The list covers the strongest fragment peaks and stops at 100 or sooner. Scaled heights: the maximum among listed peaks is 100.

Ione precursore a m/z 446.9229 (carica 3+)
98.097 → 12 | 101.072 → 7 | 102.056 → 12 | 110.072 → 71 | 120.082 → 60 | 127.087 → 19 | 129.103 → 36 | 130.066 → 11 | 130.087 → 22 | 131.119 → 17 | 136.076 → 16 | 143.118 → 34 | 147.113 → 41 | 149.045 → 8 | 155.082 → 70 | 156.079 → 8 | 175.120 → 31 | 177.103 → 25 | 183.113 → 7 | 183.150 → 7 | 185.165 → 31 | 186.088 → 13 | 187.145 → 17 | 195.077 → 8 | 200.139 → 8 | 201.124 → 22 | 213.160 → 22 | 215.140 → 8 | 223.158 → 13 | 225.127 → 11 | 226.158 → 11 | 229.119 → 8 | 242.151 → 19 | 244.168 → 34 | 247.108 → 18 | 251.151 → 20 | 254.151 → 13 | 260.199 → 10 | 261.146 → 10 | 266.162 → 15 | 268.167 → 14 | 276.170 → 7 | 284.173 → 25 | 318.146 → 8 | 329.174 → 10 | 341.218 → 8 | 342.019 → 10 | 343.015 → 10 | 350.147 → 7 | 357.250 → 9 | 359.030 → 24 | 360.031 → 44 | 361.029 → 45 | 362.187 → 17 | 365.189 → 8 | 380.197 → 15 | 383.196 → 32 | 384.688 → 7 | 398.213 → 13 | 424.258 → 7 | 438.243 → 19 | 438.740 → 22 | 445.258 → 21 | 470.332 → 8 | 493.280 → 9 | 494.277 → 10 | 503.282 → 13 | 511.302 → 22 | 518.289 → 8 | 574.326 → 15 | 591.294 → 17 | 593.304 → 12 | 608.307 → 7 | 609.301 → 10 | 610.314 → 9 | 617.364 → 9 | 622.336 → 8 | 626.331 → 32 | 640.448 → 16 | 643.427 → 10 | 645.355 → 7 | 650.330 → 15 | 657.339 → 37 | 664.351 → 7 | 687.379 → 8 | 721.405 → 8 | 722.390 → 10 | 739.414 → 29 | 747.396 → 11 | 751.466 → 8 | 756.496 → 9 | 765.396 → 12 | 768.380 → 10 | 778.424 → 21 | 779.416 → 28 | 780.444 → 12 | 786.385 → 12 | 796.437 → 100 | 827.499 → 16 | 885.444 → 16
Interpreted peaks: none made
First choice: unidentified
Observed mass: 1337.747 Da

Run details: Sample source (organism): Homo sapiens. Conditions of this sample: material: kidney biopsy, formalin-fixed paraffin-embedded; clinical group: focal segmental glomerulosclerosis (children). Digestion of the proteins employed trypsin. Tandem mass spectra were obtained on Q Exactive HF by means of HCD fragmentation.